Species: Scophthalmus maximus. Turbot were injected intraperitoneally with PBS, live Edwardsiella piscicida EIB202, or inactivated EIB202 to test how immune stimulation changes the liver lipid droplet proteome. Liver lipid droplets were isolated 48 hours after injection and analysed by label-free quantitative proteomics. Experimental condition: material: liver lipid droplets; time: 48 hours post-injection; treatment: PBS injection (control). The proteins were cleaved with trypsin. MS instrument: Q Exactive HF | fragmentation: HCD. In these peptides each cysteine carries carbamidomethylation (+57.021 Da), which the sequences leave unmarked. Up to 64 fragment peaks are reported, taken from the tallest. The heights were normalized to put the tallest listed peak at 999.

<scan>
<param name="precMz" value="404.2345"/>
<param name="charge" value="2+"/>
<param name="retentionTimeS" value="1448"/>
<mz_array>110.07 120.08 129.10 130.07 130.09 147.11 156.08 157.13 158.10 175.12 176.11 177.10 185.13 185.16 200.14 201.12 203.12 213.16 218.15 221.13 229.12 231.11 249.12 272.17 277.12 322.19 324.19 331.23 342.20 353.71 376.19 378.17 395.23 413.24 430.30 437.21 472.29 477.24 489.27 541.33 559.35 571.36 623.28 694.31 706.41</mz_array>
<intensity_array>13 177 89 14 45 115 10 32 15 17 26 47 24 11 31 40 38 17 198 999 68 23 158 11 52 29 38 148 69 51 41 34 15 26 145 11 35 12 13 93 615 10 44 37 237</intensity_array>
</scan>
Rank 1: TFEVLAK [99%]
Modifications: none; Molecular formula: C38H62N8O11; Theoretical neutral mass: 806.4538 Da; Share of listed intensity explained: 91%; Backbone bonds with an ion: 6 of 6; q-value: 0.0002; Species: Scophthalmus maximus
Ion assignments:
mz,ion
221.13,a2
559.35,y5
706.41,y6
218.15,y2
120.08,imm F
249.12,b2
331.23,y3
430.30,y4
147.11,y1
541.33,y5-H2O
129.10,y1-H2O
342.20,EVL internal
229.12,EV internal
277.12,FE internal
353.71,y6++
130.09,y1-NH3
376.19,FEV internal
201.12,y2-NH3
324.19,EVL-H2O internal
378.17,b3
157.13,LA-CO internal
200.14,y2-H2O
413.24,EVLA internal
185.13,LA internal
231.11,b2-H2O
213.16,VL internal
395.23,precursor-H2O++
489.27,FEVL internal
477.24,b4
185.16,VL-CO internal